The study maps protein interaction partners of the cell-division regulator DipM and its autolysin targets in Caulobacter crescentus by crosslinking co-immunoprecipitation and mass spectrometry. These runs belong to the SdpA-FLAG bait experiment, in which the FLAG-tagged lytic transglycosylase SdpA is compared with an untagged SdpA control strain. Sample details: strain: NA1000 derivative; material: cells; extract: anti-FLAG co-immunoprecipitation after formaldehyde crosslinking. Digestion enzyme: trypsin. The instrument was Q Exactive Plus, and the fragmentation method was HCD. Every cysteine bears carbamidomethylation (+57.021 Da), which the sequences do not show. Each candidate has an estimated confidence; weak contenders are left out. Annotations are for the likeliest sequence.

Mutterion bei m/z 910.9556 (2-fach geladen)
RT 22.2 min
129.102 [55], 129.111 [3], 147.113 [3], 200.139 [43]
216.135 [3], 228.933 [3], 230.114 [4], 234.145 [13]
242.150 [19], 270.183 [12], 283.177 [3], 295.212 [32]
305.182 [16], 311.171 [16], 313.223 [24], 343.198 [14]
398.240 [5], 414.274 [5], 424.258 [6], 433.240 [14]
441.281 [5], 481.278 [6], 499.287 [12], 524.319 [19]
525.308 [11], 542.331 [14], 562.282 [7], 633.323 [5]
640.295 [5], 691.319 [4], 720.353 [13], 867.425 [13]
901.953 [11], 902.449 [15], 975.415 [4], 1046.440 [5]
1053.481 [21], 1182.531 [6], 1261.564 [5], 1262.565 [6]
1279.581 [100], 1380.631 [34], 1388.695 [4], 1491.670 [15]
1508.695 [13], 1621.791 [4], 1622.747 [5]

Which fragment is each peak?
147.113 y1 +K
234.145 y2 +S
305.182 y3 +A
433.240 y4 +Q
562.282 y5 +E
633.323 y6 +A
720.353 y7 +S
867.425 y8 +F
1053.481 y10 +GE
1182.531 y11 +E
1279.581 y12 +P
640.295 y12^2
1380.631 y13 +T
1508.695 y14 +Q
1621.791 y15 +I
200.139 b2 +AK
313.223 b3 +I
441.281 b4 +Q
542.331 b5 +T
129.102 y1-H2O
216.135 y2-H2O
1261.564 y12-H2O
1262.565 y12-NH3
1491.670 y14-NH3
295.212 b3-H2O
424.258 b4-NH3
524.319 b5-H2O
525.308 b5-NH3
901.953 parent-H2O^2
902.449 parent-NH3^2
230.114 internal QT
242.150 internal IQ
343.198 internal IQT

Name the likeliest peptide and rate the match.
AKIQTPEGEFSAEQASK
Reliability: firm, 99%

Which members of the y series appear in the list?
y1, y2, y3, y4, y5, y6, y7, y8, y10, y11, y12, y13, y14 and y15.

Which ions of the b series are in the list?
b2, b3, b4 and b5.

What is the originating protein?
beta-glucosidase (CCNA_03149, A0A0H3CBJ4), residues 77 to 93.

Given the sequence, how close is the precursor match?
Since the calculated m/z is 910.9549, the error works out to +0.8 ppm.